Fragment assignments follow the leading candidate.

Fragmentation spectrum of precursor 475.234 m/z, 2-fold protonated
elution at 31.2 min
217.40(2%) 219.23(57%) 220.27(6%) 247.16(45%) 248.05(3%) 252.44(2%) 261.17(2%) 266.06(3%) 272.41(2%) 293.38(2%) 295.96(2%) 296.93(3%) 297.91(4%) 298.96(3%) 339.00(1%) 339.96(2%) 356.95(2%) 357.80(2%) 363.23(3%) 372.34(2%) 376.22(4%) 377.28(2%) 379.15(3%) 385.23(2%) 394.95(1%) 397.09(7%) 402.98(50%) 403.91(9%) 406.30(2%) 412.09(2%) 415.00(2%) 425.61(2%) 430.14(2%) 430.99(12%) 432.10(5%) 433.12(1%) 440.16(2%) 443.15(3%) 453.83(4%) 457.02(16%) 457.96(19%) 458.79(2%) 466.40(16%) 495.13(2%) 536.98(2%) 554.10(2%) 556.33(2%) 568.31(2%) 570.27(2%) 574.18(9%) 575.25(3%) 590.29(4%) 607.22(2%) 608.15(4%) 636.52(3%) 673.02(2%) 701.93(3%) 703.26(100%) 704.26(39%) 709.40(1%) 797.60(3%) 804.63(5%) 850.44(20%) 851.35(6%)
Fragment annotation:
- a2, 219.23
- b2, 247.16
- b3, 376.22
- parent-H2O++, 466.40
- y4, 574.18
- y4 M+1, 575.25
- y5, 703.26
- y5 M+1, 704.26
- y6, 850.44
- y6 M+1, 851.35
Matches:
* VFEEYEK(+6) - 0.90
Modified residues: a heavy SILAC label on K7
Theoretical neutral mass: 948.4536 Da
Bonds covered: 3 of 6
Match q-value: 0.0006
Species: Mus musculus
Residues the ladder does not order: E4-K7

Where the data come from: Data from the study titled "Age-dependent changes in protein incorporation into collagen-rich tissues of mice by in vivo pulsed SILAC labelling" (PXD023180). The sample comes from Mus musculus. Experimental condition: treatment: pulsed SILAC heavy lysine diet. Enzymatic digestion was performed using trypsin. Fragmentation by CID. Expect fragment mass errors of up to 0.5 m/z.